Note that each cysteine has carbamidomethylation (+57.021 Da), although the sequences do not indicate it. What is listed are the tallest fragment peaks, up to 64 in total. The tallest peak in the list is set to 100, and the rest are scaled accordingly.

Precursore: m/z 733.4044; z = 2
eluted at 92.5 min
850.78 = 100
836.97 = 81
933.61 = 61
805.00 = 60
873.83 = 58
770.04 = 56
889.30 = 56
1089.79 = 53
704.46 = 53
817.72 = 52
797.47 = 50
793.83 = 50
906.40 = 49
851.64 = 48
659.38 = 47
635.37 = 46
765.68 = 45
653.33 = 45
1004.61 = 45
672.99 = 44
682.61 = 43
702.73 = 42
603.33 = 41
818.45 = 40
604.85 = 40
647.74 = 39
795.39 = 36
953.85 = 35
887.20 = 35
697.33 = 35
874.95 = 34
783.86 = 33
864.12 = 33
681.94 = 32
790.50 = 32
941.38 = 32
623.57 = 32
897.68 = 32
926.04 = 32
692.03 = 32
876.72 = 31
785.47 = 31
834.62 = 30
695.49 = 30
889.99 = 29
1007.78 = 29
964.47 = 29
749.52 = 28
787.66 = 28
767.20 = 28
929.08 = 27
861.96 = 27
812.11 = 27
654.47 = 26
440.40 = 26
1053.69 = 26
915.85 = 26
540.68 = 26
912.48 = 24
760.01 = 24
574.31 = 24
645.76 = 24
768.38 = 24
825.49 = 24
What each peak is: no ion series assigned
ID: not identified

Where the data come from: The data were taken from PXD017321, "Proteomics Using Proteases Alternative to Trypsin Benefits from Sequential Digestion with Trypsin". Biological source: Schizosaccharomyces pombe OY26. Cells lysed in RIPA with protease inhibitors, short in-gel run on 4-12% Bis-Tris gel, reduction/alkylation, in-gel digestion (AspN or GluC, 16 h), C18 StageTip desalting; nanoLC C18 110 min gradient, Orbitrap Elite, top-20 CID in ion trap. Recorded for this sample: strain: oy26; material: whole cell lysate; extract: in-gel digest with AspN. The protease here was Asp-N. Measured on LTQ Orbitrap Elite (CID). Fragment tolerance: 0.5 m/z.